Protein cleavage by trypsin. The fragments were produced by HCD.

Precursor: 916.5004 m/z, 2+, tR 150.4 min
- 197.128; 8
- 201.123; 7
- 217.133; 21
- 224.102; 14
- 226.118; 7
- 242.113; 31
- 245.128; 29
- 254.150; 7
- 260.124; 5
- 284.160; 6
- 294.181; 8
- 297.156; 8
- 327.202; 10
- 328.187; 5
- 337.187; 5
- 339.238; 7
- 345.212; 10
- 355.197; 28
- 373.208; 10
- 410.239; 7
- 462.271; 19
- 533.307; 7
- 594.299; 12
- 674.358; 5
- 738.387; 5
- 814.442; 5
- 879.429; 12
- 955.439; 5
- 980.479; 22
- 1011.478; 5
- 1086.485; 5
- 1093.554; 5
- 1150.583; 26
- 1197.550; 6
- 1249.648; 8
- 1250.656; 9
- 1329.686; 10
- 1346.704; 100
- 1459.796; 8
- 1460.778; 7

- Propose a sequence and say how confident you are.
  ATSLLPVGITGVEGSFQR
Match probability: 0.99
Other candidates: nothing close

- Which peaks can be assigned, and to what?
  197.128 is internal PV | 201.123 is internal SL | 242.113 is b3-H2O | 254.150 is internal PVG | 260.124 is b3 | 345.212 is a4 | 355.197 is b4-H2O | 373.208 is b4 | 594.299 is y5 | 879.429 is y8 | 980.479 is y9 | 1093.554 is y10 | 1150.583 is y11 | 1249.648 is y12 | 1250.656 is y12 13C | 1329.686 is y13-NH3 | 1346.704 is y13 | 1459.796 is y14

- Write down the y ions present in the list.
  y5, y8, y9, y10, y11, y12, y13 and y14.

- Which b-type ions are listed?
  b3 and b4.